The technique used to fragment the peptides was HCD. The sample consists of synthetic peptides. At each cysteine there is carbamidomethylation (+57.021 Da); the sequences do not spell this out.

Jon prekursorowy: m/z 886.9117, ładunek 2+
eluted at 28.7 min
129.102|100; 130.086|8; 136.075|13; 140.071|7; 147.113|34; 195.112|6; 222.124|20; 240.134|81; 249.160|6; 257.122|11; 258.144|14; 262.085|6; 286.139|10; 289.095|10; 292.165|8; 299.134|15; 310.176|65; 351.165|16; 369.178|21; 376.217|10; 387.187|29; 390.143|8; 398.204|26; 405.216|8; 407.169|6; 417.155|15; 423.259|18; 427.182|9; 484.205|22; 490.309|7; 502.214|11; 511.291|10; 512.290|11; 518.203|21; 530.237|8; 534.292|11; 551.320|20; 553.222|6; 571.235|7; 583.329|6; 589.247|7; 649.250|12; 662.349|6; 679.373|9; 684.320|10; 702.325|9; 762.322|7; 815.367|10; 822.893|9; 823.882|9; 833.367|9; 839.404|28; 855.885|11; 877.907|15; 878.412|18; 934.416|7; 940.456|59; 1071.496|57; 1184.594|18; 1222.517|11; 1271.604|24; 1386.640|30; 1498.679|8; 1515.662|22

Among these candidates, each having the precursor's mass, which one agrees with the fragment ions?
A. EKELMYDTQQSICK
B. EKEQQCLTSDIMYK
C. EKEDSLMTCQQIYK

Final answer: C, EKEDSLMTCQQIYK.

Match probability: 99%
Fragment assignments: y1-H2O 129.102 | y1-NH3 130.086 | imm Y 136.075 | y1 147.113 | b2-H2O 240.134 | int QQ 257.122 | b2 258.144 | int TC 262.085 | int CQ 289.095 | y2-H2O 292.165 | y2 310.176 | b3-H2O 369.178 | b3 387.187 | int TCQ 390.143 | int CQQ 417.155 | y3 423.259 | b4-H2O 484.205 | b4 502.214 | int TCQQ 518.203 | int CQQI 530.237 | y4-NH3 534.292 | y4 551.320 | b5-H2O 571.235 | b5 589.247 | y5-NH3 662.349 | y5 679.373 | b6-H2O 684.320 | b6 702.325 | b7-H2O 815.367 | b7 833.367 | y6 839.404 | precursor-H2O(2+) 877.907 | precursor-NH3(2+) 878.412 | b8 934.416 | y7 940.456 | y8 1071.496 | y9 1184.594 | b10 1222.517 | y10 1271.604 | y11 1386.640 | y12-NH3 1498.679 | y12 1515.662